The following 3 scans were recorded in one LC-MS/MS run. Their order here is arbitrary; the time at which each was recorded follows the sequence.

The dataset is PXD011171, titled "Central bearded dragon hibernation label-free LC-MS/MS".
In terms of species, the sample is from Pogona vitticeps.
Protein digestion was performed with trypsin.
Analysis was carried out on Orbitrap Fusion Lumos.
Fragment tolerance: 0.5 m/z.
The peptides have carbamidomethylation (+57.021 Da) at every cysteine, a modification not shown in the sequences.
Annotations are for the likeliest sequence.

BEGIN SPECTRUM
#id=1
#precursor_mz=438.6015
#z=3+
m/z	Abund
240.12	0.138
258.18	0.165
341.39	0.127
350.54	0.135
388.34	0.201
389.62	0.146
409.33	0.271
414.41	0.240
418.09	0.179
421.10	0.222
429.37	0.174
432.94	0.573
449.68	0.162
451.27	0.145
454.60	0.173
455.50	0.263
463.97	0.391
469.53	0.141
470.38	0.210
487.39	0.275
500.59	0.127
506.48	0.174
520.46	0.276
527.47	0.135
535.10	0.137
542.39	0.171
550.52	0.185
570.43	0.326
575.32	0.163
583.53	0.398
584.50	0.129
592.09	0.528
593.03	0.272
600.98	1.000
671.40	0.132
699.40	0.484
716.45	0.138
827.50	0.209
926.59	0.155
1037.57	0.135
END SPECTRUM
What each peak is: y2-17 at 258.18, b6^2+ at 350.54, y3 at 388.34, b7^2+ at 414.41, parent-18^3+ at 432.94, b8^2+ at 463.97, y4-17 at 470.38, y4 at 487.39, b9^2+ at 520.46, y9^2+ at 550.52, b5 at 570.43, y10-18^2+ at 592.09, y10^2+ at 600.98, b6 at 699.40, b7 at 827.50, b8 at 926.59
Interpretation: LTRAQEKVLQK (99%)
tR = 32.4 min

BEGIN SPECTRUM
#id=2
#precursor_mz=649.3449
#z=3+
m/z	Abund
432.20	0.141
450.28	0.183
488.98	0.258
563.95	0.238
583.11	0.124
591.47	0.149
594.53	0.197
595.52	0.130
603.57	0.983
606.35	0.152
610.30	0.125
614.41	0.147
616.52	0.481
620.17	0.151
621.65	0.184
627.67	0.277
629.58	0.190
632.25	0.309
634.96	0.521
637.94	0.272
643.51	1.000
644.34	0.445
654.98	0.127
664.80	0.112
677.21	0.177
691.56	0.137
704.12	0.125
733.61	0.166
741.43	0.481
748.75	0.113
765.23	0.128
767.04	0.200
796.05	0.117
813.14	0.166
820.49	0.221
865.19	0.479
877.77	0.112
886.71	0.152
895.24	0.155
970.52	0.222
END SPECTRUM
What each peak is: y3 at 450.28, y8^2+ at 488.98, b10^2+ or y14^3+ at 563.95, y10^2+ at 603.57, parent-18^3+ at 643.51, b12^2+ at 677.21, b7 at 741.43, y13^2+ at 767.04, b15^2+ at 813.14, y7 at 820.49, b16^2+ at 886.71, b9 at 970.52
Interpretation: TVGRVIDNDRPEGSKFR (99%)
tR = 36.5 min

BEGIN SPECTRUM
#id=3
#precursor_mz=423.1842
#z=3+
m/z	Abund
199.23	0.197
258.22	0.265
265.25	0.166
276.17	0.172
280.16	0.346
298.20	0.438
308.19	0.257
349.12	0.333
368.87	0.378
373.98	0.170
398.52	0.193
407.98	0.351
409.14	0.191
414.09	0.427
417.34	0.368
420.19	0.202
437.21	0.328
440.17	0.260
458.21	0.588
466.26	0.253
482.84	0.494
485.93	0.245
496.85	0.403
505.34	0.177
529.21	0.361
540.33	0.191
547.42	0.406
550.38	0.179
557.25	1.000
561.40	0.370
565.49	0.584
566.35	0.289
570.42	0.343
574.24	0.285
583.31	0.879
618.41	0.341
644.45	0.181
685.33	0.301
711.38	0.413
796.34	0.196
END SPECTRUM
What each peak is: y2-18 at 258.22, y2 at 276.17, b2-18 at 280.16, b2 at 298.20, parent-18^3+ at 417.34, b3-18 at 440.17, b3 at 458.21, y7^2+ at 485.93, b7^2+ at 496.85, b4 at 557.25, b8^2+ at 561.40, y4 at 583.31, b5 at 685.33, y5 at 711.38
Interpretation: HCCVKCFEK (99%)
tR = 31.8 min